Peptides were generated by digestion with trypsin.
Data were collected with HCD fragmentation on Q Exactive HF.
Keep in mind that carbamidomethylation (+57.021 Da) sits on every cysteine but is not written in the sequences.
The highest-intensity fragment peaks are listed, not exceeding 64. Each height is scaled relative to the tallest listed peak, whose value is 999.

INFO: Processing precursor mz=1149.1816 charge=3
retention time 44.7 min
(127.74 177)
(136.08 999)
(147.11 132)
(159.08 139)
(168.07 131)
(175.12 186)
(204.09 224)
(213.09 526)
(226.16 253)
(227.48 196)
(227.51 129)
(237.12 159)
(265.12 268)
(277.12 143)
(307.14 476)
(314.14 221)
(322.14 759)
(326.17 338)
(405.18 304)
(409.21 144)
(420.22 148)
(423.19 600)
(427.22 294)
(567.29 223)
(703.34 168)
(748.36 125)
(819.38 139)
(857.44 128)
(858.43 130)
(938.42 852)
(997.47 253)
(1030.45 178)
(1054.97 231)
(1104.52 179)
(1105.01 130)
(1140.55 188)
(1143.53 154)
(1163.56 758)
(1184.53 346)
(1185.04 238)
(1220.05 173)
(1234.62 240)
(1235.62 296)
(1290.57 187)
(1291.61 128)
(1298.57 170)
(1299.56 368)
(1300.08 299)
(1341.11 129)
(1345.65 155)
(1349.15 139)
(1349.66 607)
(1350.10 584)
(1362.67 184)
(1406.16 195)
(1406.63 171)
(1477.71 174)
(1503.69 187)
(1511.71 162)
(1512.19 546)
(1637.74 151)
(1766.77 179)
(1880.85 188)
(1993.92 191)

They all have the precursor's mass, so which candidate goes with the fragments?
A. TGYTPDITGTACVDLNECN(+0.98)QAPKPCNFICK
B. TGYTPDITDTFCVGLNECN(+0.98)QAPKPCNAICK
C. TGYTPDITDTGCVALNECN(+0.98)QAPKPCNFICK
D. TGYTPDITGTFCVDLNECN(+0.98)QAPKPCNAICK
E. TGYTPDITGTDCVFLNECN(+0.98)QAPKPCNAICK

A
b and y ion matches: 22 for A, 9 for B, 19 for C, 10 for D and 10 for E.

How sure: high, 98%
Interpreted peaks:
* 136.08 = imm(Y)
* 938.42 = y7
* 322.14 = b3
* 1163.56 = y9
* 423.19 = b4
* 1512.19 = y26++
* 307.14 = y2
* 1184.53 = y19++
* 405.18 = b4-H2O
* 1235.62 = y10 isotope
* 427.22 = internal TPDI
* 265.12 = internal YT
* 997.47 = y16++
* 226.16 = internal PK
* 1234.62 = y10
* 1054.97 = y17++
* 567.29 = y4
* 314.14 = internal TPD
* 1406.16 = y24++
* 1993.92 = y16
* 1880.85 = y15
* 1503.69 = y26-NH3++
* 1290.57 = y22-NH3++
* 1362.67 = y11
* 1766.77 = y14
* 1104.52 = y18++
* 1477.71 = y12
* 1220.05 = y20++
* 237.12 = internal YT-CO
* 1345.65 = y11-NH3
* 1143.53 = precursor-NH3+++
* 1637.74 = y13
* 420.22 = y3
* 819.38 = y13++
* 159.08 = b2
* 147.11 = y1
* 1341.11 = y23-NH3++
* 748.36 = b7